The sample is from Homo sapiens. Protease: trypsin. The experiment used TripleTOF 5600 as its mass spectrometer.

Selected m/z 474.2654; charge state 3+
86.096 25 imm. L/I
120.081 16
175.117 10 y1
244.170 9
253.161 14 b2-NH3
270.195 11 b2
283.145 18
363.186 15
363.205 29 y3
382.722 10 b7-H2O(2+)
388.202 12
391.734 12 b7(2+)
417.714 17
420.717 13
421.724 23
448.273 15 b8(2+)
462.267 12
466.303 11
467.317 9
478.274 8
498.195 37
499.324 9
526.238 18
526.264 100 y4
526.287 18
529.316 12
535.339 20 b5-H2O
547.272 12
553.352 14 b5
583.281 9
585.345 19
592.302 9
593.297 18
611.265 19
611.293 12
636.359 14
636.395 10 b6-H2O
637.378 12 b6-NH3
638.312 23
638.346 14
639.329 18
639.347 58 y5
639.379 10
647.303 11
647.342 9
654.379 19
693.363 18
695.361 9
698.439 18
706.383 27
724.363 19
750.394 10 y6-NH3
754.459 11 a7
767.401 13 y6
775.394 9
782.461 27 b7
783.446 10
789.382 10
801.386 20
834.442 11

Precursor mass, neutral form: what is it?
Neutral mass: 1419.774 Da; formula: (m/z − 1.00728) × 3.

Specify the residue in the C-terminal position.
Residue: arginine (R).

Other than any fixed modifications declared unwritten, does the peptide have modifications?
Modifications to report: none.

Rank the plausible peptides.
LRPVSTQLYSTR - 99%

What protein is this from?
Chromosome transmission fidelity protein 18 homolog (CHTF18, Q8WVB6), residues 773 to 784.

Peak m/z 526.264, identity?
You are looking at y4 at m/z 526.264, which corresponds to the last 4 residues (YSTR), charge 1+.

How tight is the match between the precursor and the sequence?
Calculated m/z 474.2684 implies an error of -6.4 ppm.